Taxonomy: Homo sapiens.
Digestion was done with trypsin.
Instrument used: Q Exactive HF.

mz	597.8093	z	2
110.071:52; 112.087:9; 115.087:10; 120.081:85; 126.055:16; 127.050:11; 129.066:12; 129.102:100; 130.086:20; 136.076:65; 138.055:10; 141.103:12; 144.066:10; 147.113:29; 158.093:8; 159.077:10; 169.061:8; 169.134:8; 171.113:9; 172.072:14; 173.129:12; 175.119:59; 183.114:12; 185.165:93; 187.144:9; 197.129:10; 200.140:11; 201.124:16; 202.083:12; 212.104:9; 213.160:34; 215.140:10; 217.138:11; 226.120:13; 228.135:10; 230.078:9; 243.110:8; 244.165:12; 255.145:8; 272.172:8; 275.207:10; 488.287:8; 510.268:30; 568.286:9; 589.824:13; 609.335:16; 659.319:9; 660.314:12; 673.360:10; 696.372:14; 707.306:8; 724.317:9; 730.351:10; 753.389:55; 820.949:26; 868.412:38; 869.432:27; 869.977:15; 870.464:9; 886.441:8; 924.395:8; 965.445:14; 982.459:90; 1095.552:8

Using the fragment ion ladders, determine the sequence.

Precursor record: m/z 597.8093 | charge 2+ | neutral mass 1193.604 Da.

y series | from C-terminus | start H2O + H+ (19.018):
y1 175.119: +156.101 = R
y? 510.268: +335.149 = residues not identified by this step
y? 609.335: +99.067 = V
y? 696.372: +87.037 = S
y? 753.389: +57.017 = G
y? 868.412: +115.023 = D
y? 982.459: +114.047 = N
y? 1095.552: +113.093 = L/I
Subtracting the last y ion from MH+: 99.06 = V

So far the sequence reads VLNDGSV<gap 335.149>R, with masses in place of the unread parts. L stands for leucine or isoleucine, which have the same mass.

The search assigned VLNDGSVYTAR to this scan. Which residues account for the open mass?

Gap 335.149 -> YTA (335.148)
Peptide mass: 1193.604 Da (calculated).

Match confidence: 99%
Peak assignments: 185.165: a2, 982.459: y9, 136.076: Y immonium, 175.119: y1, 753.389: y7, 868.412: y8, 213.160: b2, 510.268: y4, 609.335: y5, 696.372: y6, 112.087: R-NH3 immonium, 1095.552: y10, 158.093: y1-NH3